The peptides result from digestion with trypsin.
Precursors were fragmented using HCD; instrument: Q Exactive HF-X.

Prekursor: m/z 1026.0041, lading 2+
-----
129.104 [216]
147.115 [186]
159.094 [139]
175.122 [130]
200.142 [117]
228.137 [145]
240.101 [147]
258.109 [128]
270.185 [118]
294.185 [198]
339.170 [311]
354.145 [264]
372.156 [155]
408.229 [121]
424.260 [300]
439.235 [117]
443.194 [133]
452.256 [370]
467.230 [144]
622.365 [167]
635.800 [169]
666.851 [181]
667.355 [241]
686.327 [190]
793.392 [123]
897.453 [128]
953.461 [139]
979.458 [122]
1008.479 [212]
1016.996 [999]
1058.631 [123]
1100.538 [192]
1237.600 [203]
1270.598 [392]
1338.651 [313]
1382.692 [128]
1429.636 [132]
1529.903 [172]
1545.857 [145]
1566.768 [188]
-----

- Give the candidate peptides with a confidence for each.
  {"EQNIDITHFESDLTNFK": "very high, 99%"}

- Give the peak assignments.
  y1 +K (147.12) | y2 +F (294.19) | y3 +N (408.23) | y5 +LT (622.37) | y8 +ESD (953.46) | y9 +F (1100.54) | y10 +H (1237.60) | y11 +T (1338.65) | y13 +DI (1566.77) | y15++ +NI (897.45) | b2 +EQ (258.11) | b3 +N (372.16) | b12 (1429.64) | y1-H2O (129.10) | b2-H2O (240.10) | b3-H2O (354.15) | b4-H2O (467.23) | prec-H2O++ (1017.00) | internal NI-CO (200.14) | internal NI (228.14)